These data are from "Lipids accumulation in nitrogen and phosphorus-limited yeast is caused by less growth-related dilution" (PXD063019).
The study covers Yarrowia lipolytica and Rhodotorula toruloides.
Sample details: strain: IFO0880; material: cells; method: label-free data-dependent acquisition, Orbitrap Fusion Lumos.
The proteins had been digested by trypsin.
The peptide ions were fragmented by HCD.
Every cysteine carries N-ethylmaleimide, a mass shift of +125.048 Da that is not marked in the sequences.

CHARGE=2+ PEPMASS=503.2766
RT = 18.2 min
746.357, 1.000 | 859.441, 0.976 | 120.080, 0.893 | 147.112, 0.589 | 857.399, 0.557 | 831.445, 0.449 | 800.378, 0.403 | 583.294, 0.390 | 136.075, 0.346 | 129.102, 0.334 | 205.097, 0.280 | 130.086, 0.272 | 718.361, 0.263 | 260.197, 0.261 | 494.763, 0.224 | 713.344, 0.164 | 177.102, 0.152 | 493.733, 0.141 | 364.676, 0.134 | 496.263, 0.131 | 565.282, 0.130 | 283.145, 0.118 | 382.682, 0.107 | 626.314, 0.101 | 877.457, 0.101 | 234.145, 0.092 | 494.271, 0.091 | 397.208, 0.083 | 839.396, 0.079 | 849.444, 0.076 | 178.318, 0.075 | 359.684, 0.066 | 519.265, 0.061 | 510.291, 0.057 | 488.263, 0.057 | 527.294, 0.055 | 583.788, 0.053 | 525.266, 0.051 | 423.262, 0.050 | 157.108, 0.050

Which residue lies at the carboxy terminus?
Lysine (K).

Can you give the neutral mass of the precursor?
1004.539 Da, which is the difference m/z − 1.00728 multiplied by 2.

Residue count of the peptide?
A total of 9 residues.

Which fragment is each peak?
{"147.112": "y(1)+ +K", "260.197": "y(2)+ +L", "423.262": "y(3)+ +Y", "510.291": "y(4)+ +S", "849.444": "y(8)+", "496.263": "b(5)+", "583.294": "b(6)+ +S", "746.357": "b(7)+ +Y", "859.441": "b(8)+ +L", "129.102": "y(1)-H2O+", "130.086": "y(1)-NH3+", "565.282": "b(6)-H2O+", "283.145": "b(6)-H2O++", "364.676": "b(7)-H2O++", "718.361": "a(7)+", "831.445": "a(8)+", "494.271": "p-H2O++", "494.763": "p-NH3++", "136.075": "immonium Y"}

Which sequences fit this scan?
RGPGQSYLK
Confidence: 0.99
Competing matches: n/a
Probable second peptide in the scan: FGSSTQYSK (2+), giving b(2)+ 205.097, y(2)+ 234.145, y(3)+ 397.208, y(4)+ 525.266, y(5)+ 626.314, y(6)+ 713.344, y(7)+ 800.378, y(8)+ 857.399